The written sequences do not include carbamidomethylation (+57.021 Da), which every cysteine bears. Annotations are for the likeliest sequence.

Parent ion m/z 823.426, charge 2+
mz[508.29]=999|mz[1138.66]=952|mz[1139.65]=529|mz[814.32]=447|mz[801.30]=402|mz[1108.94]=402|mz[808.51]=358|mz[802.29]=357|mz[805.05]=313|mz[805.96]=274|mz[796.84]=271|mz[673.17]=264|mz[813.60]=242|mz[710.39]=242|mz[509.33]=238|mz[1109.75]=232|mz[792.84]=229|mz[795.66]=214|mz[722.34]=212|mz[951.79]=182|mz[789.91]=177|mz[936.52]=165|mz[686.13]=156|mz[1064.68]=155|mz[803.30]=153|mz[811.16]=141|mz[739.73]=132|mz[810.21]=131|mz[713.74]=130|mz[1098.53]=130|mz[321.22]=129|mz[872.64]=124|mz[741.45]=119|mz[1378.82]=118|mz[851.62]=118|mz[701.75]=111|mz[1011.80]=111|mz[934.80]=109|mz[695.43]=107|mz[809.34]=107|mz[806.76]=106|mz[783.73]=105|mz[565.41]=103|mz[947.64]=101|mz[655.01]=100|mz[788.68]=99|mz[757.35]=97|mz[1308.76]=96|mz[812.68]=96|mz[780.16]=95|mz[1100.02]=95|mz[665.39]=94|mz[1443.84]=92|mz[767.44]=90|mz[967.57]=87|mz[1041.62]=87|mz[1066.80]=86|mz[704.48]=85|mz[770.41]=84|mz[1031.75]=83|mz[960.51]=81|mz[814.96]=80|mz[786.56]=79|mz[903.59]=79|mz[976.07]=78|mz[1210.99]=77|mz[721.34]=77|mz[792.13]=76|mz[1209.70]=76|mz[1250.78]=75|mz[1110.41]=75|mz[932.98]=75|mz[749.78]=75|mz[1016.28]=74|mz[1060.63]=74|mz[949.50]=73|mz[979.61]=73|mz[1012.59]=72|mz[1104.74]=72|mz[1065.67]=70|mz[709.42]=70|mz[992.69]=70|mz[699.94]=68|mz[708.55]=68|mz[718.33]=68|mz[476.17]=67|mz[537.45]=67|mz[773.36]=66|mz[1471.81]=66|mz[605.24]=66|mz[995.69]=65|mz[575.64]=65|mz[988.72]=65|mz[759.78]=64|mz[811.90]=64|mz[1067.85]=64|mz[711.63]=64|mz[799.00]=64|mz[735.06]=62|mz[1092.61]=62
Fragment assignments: y4 at 508.29, y6 at 710.39, y9 at 1064.68, y10 at 1250.78, y11 at 1378.82, b5 at 695.43, b7 at 936.52, b9 at 1138.66, b10 at 1209.70, b11 at 1308.76, b11(2+) at 655.01, b12 at 1471.81, y2-17 at 321.22, b4-17 at 565.41, a8 at 995.69, a12 at 1443.84, prec-18(2+) at 814.32, y4 13C at 509.33, y9 13C at 1065.67, b9 13C at 1139.65
Ranked matches:
  [Ammonia-loss]-QRQWIQISDAVYR (confidence 99%)
Chemical formula: C74H112N22O21
Monoisotopic mass: 1644.8372 Da

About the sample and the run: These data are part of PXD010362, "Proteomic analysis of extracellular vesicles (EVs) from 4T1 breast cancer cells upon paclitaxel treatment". The sample under study is from Mus musculus. The sample: strain: 4T1; material: extracellular vesicles; treatment: paclitaxel; time: 72 h; medium: EV-depleted medium with 5% FBS. Which instrument? LTQ Orbitrap Elite. Fragment tolerance: 0.5 m/z.